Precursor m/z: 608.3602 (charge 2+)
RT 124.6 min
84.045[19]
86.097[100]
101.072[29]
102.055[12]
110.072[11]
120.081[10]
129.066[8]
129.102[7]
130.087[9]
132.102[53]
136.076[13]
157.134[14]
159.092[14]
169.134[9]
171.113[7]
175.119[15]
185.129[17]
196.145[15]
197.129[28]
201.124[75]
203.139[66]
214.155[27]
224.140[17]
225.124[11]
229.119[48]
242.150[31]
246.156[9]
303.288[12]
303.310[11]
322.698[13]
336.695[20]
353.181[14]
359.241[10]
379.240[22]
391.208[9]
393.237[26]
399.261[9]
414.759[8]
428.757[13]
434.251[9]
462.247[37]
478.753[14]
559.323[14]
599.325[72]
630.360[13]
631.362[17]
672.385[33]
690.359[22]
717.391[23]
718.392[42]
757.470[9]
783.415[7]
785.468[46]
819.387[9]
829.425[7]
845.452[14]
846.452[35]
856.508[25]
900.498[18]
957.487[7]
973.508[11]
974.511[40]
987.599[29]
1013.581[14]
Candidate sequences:
1) VEPVGHAPLLAL (0.70)
2) none of these (0.30)
Peak identities:
132.102: y1
203.139: y2
987.599: y10
229.119: b2
690.359: b7
900.498: b9
1013.581: b10
185.129: y2-H2O
201.124: a2
391.208: PVGH internal
462.247: PVGHA internal
84.045: Imm-E-H2O
86.097: Imm-L/I
102.055: Imm-E
110.072: Imm-H

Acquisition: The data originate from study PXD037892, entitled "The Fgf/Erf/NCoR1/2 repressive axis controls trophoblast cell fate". Source species: Mus musculus. Proteolytic enzyme: trypsin. The method of fragmentation was HCD.